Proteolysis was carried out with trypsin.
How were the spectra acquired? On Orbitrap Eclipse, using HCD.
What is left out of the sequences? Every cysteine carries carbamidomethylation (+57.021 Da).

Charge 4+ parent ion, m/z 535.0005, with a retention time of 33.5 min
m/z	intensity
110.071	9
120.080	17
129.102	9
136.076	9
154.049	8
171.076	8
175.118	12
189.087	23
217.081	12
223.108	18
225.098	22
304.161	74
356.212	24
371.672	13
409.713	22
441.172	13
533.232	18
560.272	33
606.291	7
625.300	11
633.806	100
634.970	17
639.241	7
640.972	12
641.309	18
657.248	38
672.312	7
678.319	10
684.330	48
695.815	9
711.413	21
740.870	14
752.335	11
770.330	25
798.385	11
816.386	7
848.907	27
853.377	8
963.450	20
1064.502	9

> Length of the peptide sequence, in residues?
Length: 18 residues.

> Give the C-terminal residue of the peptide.
Arginine, symbol R.

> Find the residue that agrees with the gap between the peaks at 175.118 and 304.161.
Taking the difference yields 129.043, in agreement with glutamate (E), residue mass 129.043.

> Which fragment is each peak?
110.07: imm(H)
120.08: imm(F)
175.12: y1
189.09: a2
217.08: b2
225.10: internal SH
304.16: y2
441.17: b4
533.23: y4
560.27: y9^2
633.81: y10^2
639.24: b6-18
640.97: y16^3
641.31: y16^3+i
657.25: b6
684.33: y11^2
695.82: b12^2
740.87: y12^2
770.33: b7
798.39: y13^2
848.91: y14^2

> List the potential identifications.
SESHTDLTFSRELTNDER - firm, 99%

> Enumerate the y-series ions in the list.
y1, y2, y4, y9, y10, y11, y12, y13, y14 and y16.

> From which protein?
NF-kappa-B-repressing factor (NKRF, O15226), residues 616 to 633.